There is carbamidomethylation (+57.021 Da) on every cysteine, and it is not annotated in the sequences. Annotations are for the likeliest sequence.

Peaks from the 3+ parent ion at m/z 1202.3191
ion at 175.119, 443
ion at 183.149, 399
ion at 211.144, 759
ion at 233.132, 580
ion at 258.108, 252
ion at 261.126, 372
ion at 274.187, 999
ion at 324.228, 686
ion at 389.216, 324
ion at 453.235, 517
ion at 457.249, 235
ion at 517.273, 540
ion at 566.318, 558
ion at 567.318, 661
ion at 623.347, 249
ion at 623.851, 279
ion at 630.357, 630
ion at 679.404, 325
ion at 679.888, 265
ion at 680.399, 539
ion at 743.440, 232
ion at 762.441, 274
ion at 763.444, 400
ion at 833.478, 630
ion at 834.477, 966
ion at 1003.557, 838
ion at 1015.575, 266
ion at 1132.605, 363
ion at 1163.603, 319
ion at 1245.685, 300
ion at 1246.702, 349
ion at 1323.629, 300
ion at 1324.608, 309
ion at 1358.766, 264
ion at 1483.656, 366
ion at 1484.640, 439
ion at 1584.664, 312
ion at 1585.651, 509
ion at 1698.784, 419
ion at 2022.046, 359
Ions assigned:
m/z 175.119: y1
m/z 274.187: y2
m/z 389.216: y3
m/z 517.273: y4
m/z 630.357: y5
m/z 743.440: y6
m/z 1003.557: y8
m/z 1323.629: y10
m/z 1483.656: y11
m/z 261.126: b2
m/z 457.249: b4
m/z 1132.605: b11
m/z 1245.685: b12
m/z 1358.766: b13
m/z 233.132: a2
m/z 324.228: LLP internal
Possible sequences: {"M[Oxidation]LPVLYTGLAGLLLLPLLLTCCCPYLLQDVR": "99%"}
Mods: oxidation on M1
Cleavages seen: 14 of 30
Protein match: Long-chain fatty acid transport protein 2 (Slc27a2, O35488)
Residues the ladder does not order: M1-L2, P3-V4, L5-G11, L14-T20, P24-Y25

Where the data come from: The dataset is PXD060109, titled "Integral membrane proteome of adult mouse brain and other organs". The sample originates from Mus musculus. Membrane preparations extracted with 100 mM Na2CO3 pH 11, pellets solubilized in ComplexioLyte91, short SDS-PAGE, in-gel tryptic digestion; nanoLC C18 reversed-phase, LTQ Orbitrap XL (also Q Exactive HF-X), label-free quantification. The sample: genotype: wild type; material: kidney; extract: integral membrane fraction (carbonate-extracted); time: adult. Cleavage enzyme: trypsin.